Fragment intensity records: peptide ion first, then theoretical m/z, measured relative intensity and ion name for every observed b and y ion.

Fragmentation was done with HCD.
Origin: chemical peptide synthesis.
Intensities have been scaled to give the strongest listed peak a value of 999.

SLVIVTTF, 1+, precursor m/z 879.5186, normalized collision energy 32
166.0863 10 y(1)
201.1234 310 b(2)
267.1339 90 y(2)
300.1918 999 b(3)
368.1816 30 y(3)
413.2758 480 b(4)
467.2500 20 y(4)
512.3442 90 b(5)
580.3341 20 y(5)
613.3920 20 b(6)

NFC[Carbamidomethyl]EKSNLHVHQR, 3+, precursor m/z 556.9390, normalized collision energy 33
175.1190 150 y(1)
220.6219 30 y(3)^2
262.1186 150 b(2)
270.1561 50 y(4)^2
303.1775 130 y(2)
338.6855 180 y(5)^2
395.2275 50 y(6)^2
422.1493 80 b(3)
440.2365 609 y(3)
452.2490 40 y(7)^2
495.7650 260 y(8)^2
539.3049 569 y(4)
559.8125 340 y(9)^2
565.7560 60 b(9)^2
624.3338 310 y(10)^2
676.3638 340 y(5)
704.3491 999 y(11)^2
777.8834 130 y(12)^2
789.4478 80 y(6)
880.3618 40 b(7)
903.4908 80 y(7)
990.5228 160 y(8)
993.4459 60 b(8)
1118.6178 40 y(9)

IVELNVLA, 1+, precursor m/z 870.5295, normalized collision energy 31
203.1390 60 y(2)
213.1598 519 b(2)
302.2074 20 y(3)
342.2024 999 b(3)
455.2864 290 b(4)
569.3293 739 b(5)
668.3978 709 b(6)
781.4818 60 b(7)

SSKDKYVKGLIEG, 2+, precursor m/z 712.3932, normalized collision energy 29
175.0713 50 b(2)
205.0819 130 y(2)
303.1663 100 b(3)
318.1660 200 y(3)
418.1932 320 b(4)
497.2718 100 b(9)^2
546.2882 210 b(5)
553.8138 509 b(10)^2
610.3559 999 b(11)^2
616.3665 250 y(6)
625.3611 210 y(11)^2
668.8772 70 y(12)^2
674.8772 789 b(12)^2
709.3515 150 b(6)
715.4349 120 y(7)
808.4199 360 b(7)
878.4982 190 y(8)
936.5149 150 b(8)
993.5364 70 b(9)
1006.5931 200 y(9)
1106.6205 300 b(10)
1121.6201 190 y(10)
1219.7045 230 b(11)

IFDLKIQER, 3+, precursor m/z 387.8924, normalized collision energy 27
175.1190 80 y(1)
261.1598 40 b(2)
304.1616 40 y(2)
337.2032 280 y(5)^2
376.1867 50 b(3)
393.7452 549 y(6)^2
432.2201 250 y(3)
451.2587 539 y(7)^2
524.7929 999 y(8)^2
545.3042 639 y(4)
617.3657 30 b(5)
673.3992 290 y(5)
786.4832 90 y(6)
901.5101 30 y(7)

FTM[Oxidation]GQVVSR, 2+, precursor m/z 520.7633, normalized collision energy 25
175.1190 60 y(1)
249.1234 370 b(2)
262.1510 250 y(2)
361.2194 270 y(3)
396.1588 100 b(3)
396.7053 539 y(7)^2
447.2291 759 y(8)^2
453.1802 50 b(4)
460.2878 290 y(4)
581.2388 70 b(5)
588.3464 130 y(5)
645.3679 999 y(6)
680.3073 70 b(6)
779.3756 40 b(7)
792.4033 959 y(7)
893.4509 120 y(8)

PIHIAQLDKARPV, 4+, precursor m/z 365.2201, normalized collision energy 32
174.6051 100 b(3)^2
211.1441 20 b(2)
215.1390 280 y(2)
231.1472 40 b(4)^2
266.6657 70 b(5)^2
285.6897 80 y(5)^2
330.6950 170 b(6)^2
343.2032 150 y(6)^2
348.2030 769 b(3)
371.2401 230 y(3)
399.7452 80 y(7)^2
416.5788 200 y(11)^3
442.2773 999 y(4)
461.2871 160 b(4)
463.7745 60 y(8)^2
499.2931 230 y(9)^2
532.3242 170 b(5)
555.8351 90 y(10)^2
570.3722 370 y(5)
624.3646 30 y(11)^2
660.3828 100 b(6)
685.3992 320 y(6)
798.4832 200 y(7)
926.5418 20 y(8)
997.5789 40 y(9)

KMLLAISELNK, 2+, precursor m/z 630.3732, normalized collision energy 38
147.1128 448 y(1)
260.1427 310 b(2)
261.1557 999 y(2)
373.2268 379 b(3)
374.2398 620 y(3)
444.2635 138 y(8)^2
486.3109 310 b(4)
503.2824 241 y(4)
557.3480 310 b(5)
590.3144 792 y(5)
670.4320 207 b(6)
703.3985 448 y(6)
774.4356 792 y(7)
886.5067 207 b(8)
887.5197 551 y(8)
1000.6037 517 y(9)
1131.6442 241 y(10)

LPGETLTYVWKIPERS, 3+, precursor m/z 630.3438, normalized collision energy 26
211.1441 200 b(2)
365.2163 50 y(6)^2
397.2082 100 b(4)
458.2560 150 y(7)^2
488.2463 600 y(4)
601.3304 450 y(5)
639.8457 100 y(10)^2
644.8505 100 b(11)^2
696.3877 100 y(11)^2
701.3925 150 b(12)^2
729.4254 200 y(6)
746.9116 300 y(12)^2
811.4329 100 y(13)^2
839.9436 999 y(14)^2
875.4509 100 b(8)
888.4700 550 y(15)^2
915.5047 150 y(7)
974.5193 100 b(9)
1160.5986 50 b(10)

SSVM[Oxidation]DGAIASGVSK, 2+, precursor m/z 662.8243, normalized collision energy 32
147.1128 100 y(1)
175.0713 180 b(2)
234.1448 480 y(2)
274.1397 260 b(3)
333.2133 70 y(3)
390.2347 250 y(4)
421.1751 140 b(4)
477.2667 500 y(5)
526.2581 240 y(11)^2
536.2021 50 b(5)
548.3038 879 y(6)
575.7922 170 y(12)^2
593.2236 20 b(6)
619.3083 10 y(13)^2
661.3879 629 y(7)
664.2607 70 b(7)
732.4250 220 y(8)
777.3447 20 b(8)
789.4465 679 y(9)
848.3818 10 b(9)
904.4734 999 y(10)
1051.5088 549 y(11)
1150.5773 40 y(12)

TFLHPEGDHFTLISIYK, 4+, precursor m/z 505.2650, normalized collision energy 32
147.1128 430 y(1)
249.1234 270 b(2)
310.1761 709 y(2)
423.2602 80 y(3)
499.2664 140 b(4)
510.2922 430 y(4)
517.7382 210 b(9)^2
552.9509 140 y(14)^3
561.3213 60 y(9)^2
590.6456 40 y(15)^3
591.2723 60 b(10)^2
623.3763 240 y(5)
639.6683 130 y(16)^3
641.7962 110 b(11)^2
647.3455 140 y(11)^2
711.8668 140 y(12)^2
736.4603 200 y(6)
760.3932 999 y(13)^2
828.9227 50 y(14)^2
837.5081 430 y(7)
897.4101 170 b(8)
984.5764 130 y(8)
1121.6354 50 y(9)

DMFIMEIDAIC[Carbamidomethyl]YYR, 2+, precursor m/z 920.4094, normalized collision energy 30
175.1190 130 y(1)
247.0747 509 b(2)
394.1431 999 b(3)
501.2456 80 y(3)
507.2272 270 b(4)
661.2762 310 y(4)
774.3604 240 y(5)
845.3975 430 y(6)
960.4244 729 y(7)
1073.5084 420 y(8)
1202.5510 430 y(9)
1333.5916 919 y(10)
1446.6755 230 y(11)